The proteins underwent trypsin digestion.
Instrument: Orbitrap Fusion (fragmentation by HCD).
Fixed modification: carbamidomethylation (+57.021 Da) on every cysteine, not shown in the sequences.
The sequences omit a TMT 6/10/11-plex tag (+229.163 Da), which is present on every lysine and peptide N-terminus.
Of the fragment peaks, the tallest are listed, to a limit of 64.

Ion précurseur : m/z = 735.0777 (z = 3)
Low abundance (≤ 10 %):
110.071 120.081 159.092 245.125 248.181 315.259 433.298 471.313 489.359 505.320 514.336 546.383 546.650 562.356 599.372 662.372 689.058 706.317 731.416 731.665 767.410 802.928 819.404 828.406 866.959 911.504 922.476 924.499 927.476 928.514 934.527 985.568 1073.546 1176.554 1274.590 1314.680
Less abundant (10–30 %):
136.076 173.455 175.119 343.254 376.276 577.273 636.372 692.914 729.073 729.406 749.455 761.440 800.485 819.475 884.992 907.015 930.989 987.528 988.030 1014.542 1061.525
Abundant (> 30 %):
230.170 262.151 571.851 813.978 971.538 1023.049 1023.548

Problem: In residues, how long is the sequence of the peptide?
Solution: Peptide length = 14 residues.

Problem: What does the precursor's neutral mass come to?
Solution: The calculation (m/z − 1.00728) × 3 returns 2202.211 Da.

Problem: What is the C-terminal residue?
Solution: R = arginine.

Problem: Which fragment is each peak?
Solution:
m/z 159.092: imm(W)
m/z 175.119: y1
m/z 230.170: whole tag
m/z 245.125: y2-17
m/z 262.151: y2
m/z 315.259: a1
m/z 343.254: b1
m/z 471.313: b2
m/z 514.336: b5^2
m/z 571.851: b6^2
m/z 577.273: y4
m/z 599.372: b3
m/z 636.372: b7^2
m/z 692.914: b8^2
m/z 706.317: y5
m/z 729.073: precursor-18^3
m/z 729.406: precursor-17^3
m/z 749.455: b9^2
m/z 767.410: y10^2
m/z 802.928: y11^2
m/z 813.978: b10^2
m/z 819.404: y6
m/z 866.959: y12^2
m/z 907.015: b11^2
m/z 922.476: y13-17^2
m/z 930.989: y13^2
m/z 971.538: b12^2
m/z 1061.525: y8
m/z 1176.554: y9

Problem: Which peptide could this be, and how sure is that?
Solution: LQQAKDEILEWESR
Estimated confidence: firm
Also possible: none in contention

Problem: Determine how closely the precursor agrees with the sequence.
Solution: The deviation from the calculated m/z of 735.0756 is +2.8 ppm.

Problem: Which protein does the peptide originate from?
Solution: Sorting nexin-1 (SNX1, Q13596), residues 446 to 459.

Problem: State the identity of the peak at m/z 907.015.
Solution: The peak at m/z 907.015 is the ion b11^2, which here means the first 11 residues (LQQAKDEILEW), charge 2+.